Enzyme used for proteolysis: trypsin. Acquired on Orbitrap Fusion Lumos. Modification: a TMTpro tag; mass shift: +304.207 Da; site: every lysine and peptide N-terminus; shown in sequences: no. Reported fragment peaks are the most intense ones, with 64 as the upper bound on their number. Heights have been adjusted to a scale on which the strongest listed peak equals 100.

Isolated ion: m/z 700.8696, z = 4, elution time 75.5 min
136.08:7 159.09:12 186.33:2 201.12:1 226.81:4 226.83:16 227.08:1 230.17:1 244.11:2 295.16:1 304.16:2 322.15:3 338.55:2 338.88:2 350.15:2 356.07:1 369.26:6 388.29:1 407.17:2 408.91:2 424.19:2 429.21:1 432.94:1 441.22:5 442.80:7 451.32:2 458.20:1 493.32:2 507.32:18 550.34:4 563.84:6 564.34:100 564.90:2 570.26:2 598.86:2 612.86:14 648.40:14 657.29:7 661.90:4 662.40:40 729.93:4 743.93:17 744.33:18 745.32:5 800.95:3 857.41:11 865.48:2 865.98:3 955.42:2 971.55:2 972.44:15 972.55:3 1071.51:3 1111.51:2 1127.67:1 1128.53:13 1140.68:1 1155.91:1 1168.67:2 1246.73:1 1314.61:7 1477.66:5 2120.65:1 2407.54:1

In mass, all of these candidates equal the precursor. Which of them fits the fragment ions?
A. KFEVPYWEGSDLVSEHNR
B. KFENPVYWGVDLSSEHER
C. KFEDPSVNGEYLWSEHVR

Option B.

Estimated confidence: 99%
Labelled peaks: 136.08 (Y immonium) | 159.09 (W immonium) | 201.12 (internal-LS) | 244.11 (internal-WG) | 304.16 (y2) | 322.15 (internal-YW-CO) | 350.15 (internal-YW) | 369.26 (b1++) | 407.17 (internal-YWG) | 424.19 (y3-NH3) | 429.21 (y7++) | 441.22 (y3) | 442.80 (b2++) | 458.20 (internal-WGVD) | 507.32 (b3++) | 564.34 (b4++) | 570.26 (y4) | 612.86 (b5++) | 657.29 (y5) | 662.40 (b6++) | 743.93 (b7++) | 744.33 (y6) | 857.41 (y7) | 865.48 (b9++) | 865.98 (b9++ isotope) | 972.44 (y8) | 1071.51 (y9) | 1111.51 (y10-NH3) | 1127.67 (b4) | 1128.53 (y10) | 1314.61 (y11) | 1477.66 (y12)